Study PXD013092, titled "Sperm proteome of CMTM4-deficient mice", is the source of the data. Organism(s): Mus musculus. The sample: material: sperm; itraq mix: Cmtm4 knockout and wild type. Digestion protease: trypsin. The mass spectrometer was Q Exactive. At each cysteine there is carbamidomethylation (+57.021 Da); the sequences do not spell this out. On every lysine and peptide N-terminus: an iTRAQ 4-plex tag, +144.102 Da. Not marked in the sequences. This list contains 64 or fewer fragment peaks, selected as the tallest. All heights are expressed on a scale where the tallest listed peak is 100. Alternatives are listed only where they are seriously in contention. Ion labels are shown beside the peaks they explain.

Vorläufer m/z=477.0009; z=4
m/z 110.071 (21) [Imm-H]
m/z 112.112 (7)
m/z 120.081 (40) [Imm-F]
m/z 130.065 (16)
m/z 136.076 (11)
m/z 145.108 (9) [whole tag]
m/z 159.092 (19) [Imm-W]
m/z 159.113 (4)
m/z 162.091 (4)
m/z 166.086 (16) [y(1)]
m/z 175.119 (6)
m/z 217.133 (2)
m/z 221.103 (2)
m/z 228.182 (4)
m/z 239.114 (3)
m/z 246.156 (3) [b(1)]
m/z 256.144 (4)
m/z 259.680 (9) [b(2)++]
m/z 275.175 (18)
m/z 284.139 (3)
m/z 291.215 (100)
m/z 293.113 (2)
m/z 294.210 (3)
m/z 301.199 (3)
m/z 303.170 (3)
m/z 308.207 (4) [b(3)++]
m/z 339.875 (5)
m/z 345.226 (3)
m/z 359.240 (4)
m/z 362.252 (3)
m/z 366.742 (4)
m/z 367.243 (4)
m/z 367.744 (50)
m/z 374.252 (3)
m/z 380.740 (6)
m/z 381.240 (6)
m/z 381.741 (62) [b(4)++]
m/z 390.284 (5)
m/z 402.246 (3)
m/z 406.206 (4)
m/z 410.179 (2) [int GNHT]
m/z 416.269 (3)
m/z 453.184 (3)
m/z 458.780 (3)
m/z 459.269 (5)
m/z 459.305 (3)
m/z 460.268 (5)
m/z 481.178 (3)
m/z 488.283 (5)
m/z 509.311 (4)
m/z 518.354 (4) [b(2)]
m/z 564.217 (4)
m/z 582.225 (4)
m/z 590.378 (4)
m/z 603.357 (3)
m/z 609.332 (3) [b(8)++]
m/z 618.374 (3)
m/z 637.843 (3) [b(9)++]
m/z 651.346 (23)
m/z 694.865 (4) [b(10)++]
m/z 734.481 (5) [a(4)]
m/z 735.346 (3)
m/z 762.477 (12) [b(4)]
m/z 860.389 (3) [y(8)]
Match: TKPFPWGDGNHTLF - 0.99
Modifications: only the fixed ones
Chemical formula: C85[13C]6H129N21[15N]2O22
Theoretical neutral mass: 1903.9825 Da
Intensity explained: 37%
Precursor neutral mass: 1903.974 Da
Order not shown by the fragments: P5-W6, G7-D8, H11-L13